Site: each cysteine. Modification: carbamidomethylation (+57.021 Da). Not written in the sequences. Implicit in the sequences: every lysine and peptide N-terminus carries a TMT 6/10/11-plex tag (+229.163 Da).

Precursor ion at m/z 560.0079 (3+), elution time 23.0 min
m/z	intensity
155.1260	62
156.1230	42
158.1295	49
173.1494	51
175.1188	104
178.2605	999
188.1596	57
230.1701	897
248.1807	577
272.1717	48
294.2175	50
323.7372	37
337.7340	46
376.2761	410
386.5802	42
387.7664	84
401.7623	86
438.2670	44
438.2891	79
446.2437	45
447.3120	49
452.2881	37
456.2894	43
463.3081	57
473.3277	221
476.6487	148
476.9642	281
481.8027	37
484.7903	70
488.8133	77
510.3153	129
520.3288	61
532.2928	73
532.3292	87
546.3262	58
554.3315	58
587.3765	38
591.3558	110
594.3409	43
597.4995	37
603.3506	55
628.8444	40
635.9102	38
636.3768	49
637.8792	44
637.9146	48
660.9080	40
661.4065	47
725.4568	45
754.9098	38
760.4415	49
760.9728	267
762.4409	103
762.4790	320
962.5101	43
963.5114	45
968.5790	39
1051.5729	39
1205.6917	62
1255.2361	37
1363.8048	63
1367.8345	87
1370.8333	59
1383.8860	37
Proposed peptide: KSQTSTNPK (prob. 0.99)
Mods: only the fixed ones
Theoretical neutral mass: 1677.0030 Da
Share of listed intensity explained: 29%
Cleavages seen: 7 of 8
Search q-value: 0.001
Measured neutral mass: 1677.002 Da
Order not shown by the fragments: S5-T6
Assigned peaks:
230.1701 → intact tag
376.2761 → y1
473.3277 → y2
401.7623 → b3++
1205.6917 → b7
546.3262 → b6++
554.3315 → p-NH3+++
603.3506 → b7++
294.2175 → b1++
337.7340 → b2++
594.3409 → b7-H2O++
587.3765 → y3
452.2881 → b4++

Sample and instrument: Taxonomy: Cricetulus griseus. Sample conditions: tmt channels: CHO-K1-IgG cells, CHL-YN-IgG cells, lung tissue (triplicates); fraction: 12. Enzymatic digestion was performed using trypsin. Instrument and fragmentation method: Orbitrap Fusion Lumos, HCD.